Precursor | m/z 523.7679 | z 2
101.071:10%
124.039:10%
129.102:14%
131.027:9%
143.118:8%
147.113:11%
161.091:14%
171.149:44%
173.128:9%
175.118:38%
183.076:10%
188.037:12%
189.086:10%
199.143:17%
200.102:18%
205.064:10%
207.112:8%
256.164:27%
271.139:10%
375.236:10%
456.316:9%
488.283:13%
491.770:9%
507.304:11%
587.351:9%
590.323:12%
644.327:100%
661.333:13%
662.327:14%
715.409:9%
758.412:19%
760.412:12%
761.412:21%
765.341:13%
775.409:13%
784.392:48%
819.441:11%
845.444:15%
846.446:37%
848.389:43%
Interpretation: VVGM(ox)PGDTVR
Conf.: high
PTMs: oxidation on M4; Theoretical neutral mass: 1045.5226 Da; Explained intensity: 32%; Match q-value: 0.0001; Protein: Signal peptidase I (VC_2462, Q9KPB1); Protein positions: 147-156; Observed mass: 1045.521 Da
What each peak is:
a2	171.149
y1	175.118
b2	199.143
b3	256.164
y3	375.236
p-CH4SO++	491.770
y8-CH4SO	784.392
y8	848.389

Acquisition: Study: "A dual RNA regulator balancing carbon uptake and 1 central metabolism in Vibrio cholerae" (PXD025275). The specimen is from Vibrio cholerae O1 biovar El Tor str. N16961. Recorded for this sample: material: cell lysate immunoprecipitate; genotype: wild type with empty vector control; treatment: anti-FLAG pull-down; medium: LB; time: mid-log phase. Proteins were digested with trypsin. Instrument = Q Exactive Plus; fragmentation = HCD.